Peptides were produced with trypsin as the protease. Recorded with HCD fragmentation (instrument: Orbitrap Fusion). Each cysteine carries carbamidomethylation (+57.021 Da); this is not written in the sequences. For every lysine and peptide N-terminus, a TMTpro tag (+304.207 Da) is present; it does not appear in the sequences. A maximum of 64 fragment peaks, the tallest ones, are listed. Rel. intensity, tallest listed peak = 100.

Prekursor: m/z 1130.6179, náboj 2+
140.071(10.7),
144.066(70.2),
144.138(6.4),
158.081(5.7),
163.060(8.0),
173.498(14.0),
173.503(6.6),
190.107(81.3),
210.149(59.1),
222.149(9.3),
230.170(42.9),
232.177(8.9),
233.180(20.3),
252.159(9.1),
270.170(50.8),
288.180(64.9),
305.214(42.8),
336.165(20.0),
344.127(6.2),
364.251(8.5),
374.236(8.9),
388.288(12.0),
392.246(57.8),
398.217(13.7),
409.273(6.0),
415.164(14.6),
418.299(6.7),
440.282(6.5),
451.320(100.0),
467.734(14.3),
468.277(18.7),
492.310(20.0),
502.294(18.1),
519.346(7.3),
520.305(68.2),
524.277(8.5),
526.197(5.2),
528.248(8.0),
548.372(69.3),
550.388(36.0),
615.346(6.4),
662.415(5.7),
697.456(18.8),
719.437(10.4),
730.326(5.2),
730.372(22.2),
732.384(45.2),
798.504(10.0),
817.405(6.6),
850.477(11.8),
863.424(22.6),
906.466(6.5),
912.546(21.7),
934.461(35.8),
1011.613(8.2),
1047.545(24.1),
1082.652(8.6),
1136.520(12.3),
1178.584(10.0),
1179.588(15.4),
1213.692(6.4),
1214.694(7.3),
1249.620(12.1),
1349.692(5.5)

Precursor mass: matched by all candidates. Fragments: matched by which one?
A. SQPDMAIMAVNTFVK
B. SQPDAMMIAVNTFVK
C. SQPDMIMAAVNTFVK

Pick A, SQPDMAIMAVNTFVK. Matched b and y ions stand at 16 for A, 13 for B and 13 for C.

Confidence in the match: 99%
Peak assignments: cleaved tag 305.214, int. PDM 344.127, a1 364.251, b1 392.246, int. PDMA 415.164, y1 451.320, a2 492.310, b2-H2O 502.294, b2 520.305, int. PDMAI 528.248, y2 550.388, y3 697.456, b4 732.384, y4 798.504, b5 863.424, a6 906.466, y5 912.546, b6 934.461, y6 1011.613, b7 1047.545, y7 1082.652, b8 1178.584, y8 1213.692, y8 isotope 1214.694, b9 1249.620